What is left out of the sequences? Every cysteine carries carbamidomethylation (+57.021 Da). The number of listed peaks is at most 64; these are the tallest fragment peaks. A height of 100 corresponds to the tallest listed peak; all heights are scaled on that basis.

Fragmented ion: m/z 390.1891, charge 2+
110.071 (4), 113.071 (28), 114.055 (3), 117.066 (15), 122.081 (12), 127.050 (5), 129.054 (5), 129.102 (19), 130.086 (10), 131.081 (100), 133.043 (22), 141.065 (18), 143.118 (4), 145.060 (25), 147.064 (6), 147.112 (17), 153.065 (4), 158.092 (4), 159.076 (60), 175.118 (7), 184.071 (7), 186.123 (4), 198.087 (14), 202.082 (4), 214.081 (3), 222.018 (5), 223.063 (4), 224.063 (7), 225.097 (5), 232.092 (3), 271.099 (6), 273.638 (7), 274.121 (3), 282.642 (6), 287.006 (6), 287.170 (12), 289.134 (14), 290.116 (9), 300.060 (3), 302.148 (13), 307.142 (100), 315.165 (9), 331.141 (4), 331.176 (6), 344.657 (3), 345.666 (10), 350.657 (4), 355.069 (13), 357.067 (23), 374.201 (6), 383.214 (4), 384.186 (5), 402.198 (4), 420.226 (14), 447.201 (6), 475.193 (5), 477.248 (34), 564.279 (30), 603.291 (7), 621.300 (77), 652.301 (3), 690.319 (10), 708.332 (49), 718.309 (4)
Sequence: ASGSGLCK (99%)
Modified residues: only the fixed ones; Molecular formula: C30H54N10O12S; Theoretical neutral mass: 778.3643 Da; Bonds covered: 7 of 7; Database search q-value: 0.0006; Precursor neutral mass: 778.364 Da; Order not fixed by the main ion series: none
Matched peaks: 147.112 = y(1) +K; 307.142 = y(2) +C; 420.226 = y(3) +L; 477.248 = y(4) +G; 564.279 = y(5) +S; 282.642 = y(5) 2+; 621.300 = y(6) +G; 708.332 = y(7) +S; 159.076 = b(2) +AS; 129.102 = y(1)-H2O; 130.086 = y(1)-NH3; 289.134 = y(2)-H2O; 290.116 = y(2)-NH3; 273.638 = y(5)-H2O 2+; 603.291 = y(6)-H2O; 302.148 = y(6)-H2O 2+; 690.319 = y(7)-H2O; 345.666 = y(7)-H2O 2+; 141.065 = b(2)-H2O; 198.087 = b(3)-H2O; 131.081 = a(2); 117.066 = internal SG-CO; 127.050 = internal SG-H2O; 145.060 = internal SG; 184.071 = internal GSG-H2O; 202.082 = internal GSG; 214.081 = internal SGS-H2O; 232.092 = internal SGS; 274.121 = internal LC; 315.165 = internal GSGL; 331.141 = internal GLC; 133.043 = C(cam) immonium

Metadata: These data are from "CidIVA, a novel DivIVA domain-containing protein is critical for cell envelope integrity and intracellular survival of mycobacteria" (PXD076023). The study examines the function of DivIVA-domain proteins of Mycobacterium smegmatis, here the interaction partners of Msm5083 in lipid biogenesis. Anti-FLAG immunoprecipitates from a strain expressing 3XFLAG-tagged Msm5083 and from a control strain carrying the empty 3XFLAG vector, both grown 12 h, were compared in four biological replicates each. The peptides come from proteins digested with trypsin. The peptide ions were fragmented by HCD; the mass spectrometer was orbitrap.